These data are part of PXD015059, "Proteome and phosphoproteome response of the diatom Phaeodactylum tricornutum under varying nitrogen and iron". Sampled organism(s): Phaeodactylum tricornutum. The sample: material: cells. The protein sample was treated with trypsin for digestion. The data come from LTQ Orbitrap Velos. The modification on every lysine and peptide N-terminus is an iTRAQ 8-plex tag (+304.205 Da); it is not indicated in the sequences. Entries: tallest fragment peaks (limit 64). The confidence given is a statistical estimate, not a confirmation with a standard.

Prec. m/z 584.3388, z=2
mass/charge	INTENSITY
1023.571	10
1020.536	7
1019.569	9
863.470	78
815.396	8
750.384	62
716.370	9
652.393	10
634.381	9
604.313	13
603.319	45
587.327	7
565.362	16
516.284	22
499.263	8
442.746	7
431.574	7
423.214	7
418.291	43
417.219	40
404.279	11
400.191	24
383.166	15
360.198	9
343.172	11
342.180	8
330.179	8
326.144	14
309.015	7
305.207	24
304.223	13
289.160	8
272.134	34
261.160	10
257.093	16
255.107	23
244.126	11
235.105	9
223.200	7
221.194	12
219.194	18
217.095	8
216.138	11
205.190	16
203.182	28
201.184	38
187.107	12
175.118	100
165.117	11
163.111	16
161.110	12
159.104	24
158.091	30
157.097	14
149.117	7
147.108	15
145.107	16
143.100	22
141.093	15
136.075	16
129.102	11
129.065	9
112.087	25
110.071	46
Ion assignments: y1 (175.12), y7 (750.38), y6 (603.32), b1 (418.29), y4 (417.22), y2-NH3 (272.13), y1-NH3 (158.09), imm(R-NH3) (112.09), y4-NH3 (400.19), y5 (516.28), b2 (565.36), internal-SVG (244.13), y3-NH3 (343.17), b3 (652.39), y3 (360.20), b3-H2O (634.38), y2 (289.16), y5-NH3 (499.26)
Putative peptide: IFSVGANR 99%
Elemental formula: C45[13C]7H86N15[15N]O14; Monoisotopic mass: 1166.6715 Da; Mass error: -7.2 ppm; Explained intensity: 42%; Bonds covered: 7 of 7; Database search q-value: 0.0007; Source protein: CMP/dCMP-type deaminase domain-containing protein (PTTT1_LOCUS38889, A0A8J9TIN6); Position in protein: 38-45